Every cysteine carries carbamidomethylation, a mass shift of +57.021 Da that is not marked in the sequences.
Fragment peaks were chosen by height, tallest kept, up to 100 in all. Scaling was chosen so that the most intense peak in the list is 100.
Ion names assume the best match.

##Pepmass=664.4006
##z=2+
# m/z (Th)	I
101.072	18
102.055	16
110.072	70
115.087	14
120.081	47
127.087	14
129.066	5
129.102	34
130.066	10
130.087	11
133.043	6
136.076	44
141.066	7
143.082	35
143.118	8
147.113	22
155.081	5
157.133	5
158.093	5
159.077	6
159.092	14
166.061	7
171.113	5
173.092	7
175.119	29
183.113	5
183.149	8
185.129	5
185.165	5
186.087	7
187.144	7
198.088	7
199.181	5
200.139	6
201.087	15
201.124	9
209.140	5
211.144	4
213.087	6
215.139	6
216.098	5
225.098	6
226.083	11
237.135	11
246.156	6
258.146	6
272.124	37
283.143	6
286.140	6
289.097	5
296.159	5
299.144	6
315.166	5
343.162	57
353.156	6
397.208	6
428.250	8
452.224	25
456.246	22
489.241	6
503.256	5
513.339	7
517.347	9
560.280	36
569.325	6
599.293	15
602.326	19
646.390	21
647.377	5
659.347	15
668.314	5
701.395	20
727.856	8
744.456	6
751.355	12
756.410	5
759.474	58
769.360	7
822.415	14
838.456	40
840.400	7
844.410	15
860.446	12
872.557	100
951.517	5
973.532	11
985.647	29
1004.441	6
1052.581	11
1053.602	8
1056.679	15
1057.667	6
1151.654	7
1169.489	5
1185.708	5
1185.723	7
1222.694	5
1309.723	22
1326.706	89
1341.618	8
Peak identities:
y1 +K	147.11
y4 +TIR	517.35
y5 +E	646.39
y6 +I	759.47
y7 +I	872.56
y8 +I	985.65
y9 +A	1056.68
y10 +E	1185.72
b2 +AA	143.08
b3 +E	272.12
b4 +A	343.16
b5 +I	456.25
b6 +I	569.33
y1-H2O	129.10
y1-NH3	130.09
a2	115.09
a4	315.17
a5	428.25
imm E	102.06
Top candidate: AAEAIIIETIRK (very high, 99%)
Formula: C59H106N16O18 | Monoisotopic mass: 1326.7871 Da | Explained intensity: 34% | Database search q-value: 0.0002 | Observed mass: 1326.787 Da | Order not fixed by the main ion series: T9-R11

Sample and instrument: Species of origin: Enterobacter cloacae. Conditions of this sample: strain: ATCC 23355; material: cell lysate; extract: streptavidin enrichment of click-labelled proteins. enzyme=trypsin. Measurements were performed with Q Exactive Plus as the instrument. Charge deconvolution was applied to those fragments whose charge was readable.